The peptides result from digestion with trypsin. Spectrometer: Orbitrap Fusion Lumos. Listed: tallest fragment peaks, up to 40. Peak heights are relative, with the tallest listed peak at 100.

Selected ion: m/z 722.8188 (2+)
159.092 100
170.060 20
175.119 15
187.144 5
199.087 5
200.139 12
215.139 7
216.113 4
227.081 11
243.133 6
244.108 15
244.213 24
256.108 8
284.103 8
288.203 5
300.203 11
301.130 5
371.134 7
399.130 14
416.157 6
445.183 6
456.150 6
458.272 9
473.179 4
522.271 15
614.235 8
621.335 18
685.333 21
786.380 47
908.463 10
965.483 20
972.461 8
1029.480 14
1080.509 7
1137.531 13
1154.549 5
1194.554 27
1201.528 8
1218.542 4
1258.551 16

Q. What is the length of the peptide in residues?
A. It contains 12 residues.

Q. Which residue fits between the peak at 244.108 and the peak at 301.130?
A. Here the gap is 57.022, a match for glycine (G) with its residue mass of 57.021.

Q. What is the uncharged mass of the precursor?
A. By the relation M = (m/z − 1.00728) × 2, M is 1443.623 Da.

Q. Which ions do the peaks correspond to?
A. {"175.119": "y1", "288.203": "y2", "522.271": "y4", "685.333": "y5", "786.380": "y6", "972.461": "y7", "1029.480": "y8", "1201.528": "y10", "1258.551": "y11", "244.108": "b2", "301.130": "b3", "416.157": "b4", "473.179": "b5", "458.272": "y4-CH4SO", "621.335": "y5-CH4SO", "908.463": "y7-CH4SO", "965.483": "y8-CH4SO", "1080.509": "y9-CH4SO", "1137.531": "y10-CH4SO", "1194.554": "y11-CH4SO", "216.113": "a2", "445.183": "a5", "159.092": "Imm-W"}

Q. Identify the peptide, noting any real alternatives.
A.
1. WGGDGWTYSM[Oxidation]IR, confident

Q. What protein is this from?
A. DSBA-like thioredoxin domain-containing protein (EHI_002140, C4M817), residues 64 to 75.

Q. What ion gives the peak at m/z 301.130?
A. The ion observed at m/z 301.130 is b3. It represents the first 3 residues (WGG), charge 1+.

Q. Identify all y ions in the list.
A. y1, y2, y4, y5, y6, y7, y8, y10 and y11.